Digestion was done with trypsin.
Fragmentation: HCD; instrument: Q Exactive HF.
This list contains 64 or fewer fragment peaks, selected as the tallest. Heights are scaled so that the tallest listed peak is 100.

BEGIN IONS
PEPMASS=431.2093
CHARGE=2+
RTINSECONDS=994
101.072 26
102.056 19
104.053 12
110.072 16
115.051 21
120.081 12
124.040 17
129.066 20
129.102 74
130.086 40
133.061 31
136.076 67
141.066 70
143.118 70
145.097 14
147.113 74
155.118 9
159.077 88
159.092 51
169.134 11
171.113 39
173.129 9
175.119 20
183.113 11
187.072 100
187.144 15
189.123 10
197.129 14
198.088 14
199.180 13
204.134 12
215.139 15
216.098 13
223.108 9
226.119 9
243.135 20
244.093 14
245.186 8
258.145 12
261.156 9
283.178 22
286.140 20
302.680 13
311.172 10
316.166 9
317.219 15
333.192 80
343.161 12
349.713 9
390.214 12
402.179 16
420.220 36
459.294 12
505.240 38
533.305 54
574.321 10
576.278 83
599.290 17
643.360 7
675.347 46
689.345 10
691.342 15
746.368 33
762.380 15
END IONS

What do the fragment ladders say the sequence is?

The precursor is at m/z 431.2093, its charge is 2+, and its neutral mass is 860.404 Da.

y ions, from the C-terminus, starting at water plus a proton (19.018):
y1 147.113: +128.095 = K
y2 333.192: +186.079 = W
y3 390.214: +57.022 = G
y 576.278: +186.064 = a gap that may be W, or A + D, or E + G (this step gives no order)
y 675.347: +99.069 = V
Intact peptide (MH+) less the final y ion: 186.06 = a gap that may be W, or A + D, or E + G (this step gives no order)

Here is the b series, read from the N-terminus and starting from a proton (1.007):
b 187.072: +186.065 = a gap that may be W, or A + D, or E + G (this step gives no order)
b 286.140: +99.068 = V
b 343.161: +57.021 = G

Across the two ladders, b 343.161 to the complement of y 390.214: 129.04 = E

From these steps alone: (186.065 Da)VGEGWK.

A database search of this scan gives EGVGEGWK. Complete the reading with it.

186.065: EG, 186.064 by calculation
Peptide mass: 860.403 Da (calculated).

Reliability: fairly confident
Peak identities: b2 at 187.072 | a2 at 159.077 | y5 at 576.278 | y2 at 333.192 | y1-H2O at 129.102 | y1 at 147.113 | imm W at 159.092 | y6 at 675.347 | y1-NH3 at 130.086 | b3 at 286.140 | a1 at 102.056 | int GEG at 244.093 | y3 at 390.214 | b4 at 343.161 | a3 at 258.145 | y2-NH3 at 316.166